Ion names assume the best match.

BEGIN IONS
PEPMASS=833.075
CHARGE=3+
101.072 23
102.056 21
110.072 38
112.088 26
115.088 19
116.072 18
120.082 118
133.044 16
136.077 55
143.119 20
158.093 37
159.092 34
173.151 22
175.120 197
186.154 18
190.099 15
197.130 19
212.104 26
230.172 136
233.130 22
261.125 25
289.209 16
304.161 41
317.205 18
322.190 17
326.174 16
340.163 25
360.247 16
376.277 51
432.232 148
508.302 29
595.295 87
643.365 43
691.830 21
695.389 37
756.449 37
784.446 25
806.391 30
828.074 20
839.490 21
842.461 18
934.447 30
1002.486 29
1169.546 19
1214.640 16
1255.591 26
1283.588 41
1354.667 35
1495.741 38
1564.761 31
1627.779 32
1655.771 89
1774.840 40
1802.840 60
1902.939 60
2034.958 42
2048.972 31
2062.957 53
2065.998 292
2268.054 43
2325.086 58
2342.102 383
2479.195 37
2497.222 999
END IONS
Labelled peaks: none
Best candidate: unknown
Observed mass: 2496.203 Da

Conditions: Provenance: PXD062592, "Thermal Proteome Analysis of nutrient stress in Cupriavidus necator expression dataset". Sample origin: Cupriavidus necator H16. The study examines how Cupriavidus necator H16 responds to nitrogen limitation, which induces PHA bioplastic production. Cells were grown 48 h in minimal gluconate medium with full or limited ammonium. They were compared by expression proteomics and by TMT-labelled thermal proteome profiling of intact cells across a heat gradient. Recorded for this sample: strain: H16; material: cells. Proteins were proteolysed with trypsin. For these measurements the instrument was Q Exactive. Note that fragments of known charge are reported as if singly charged.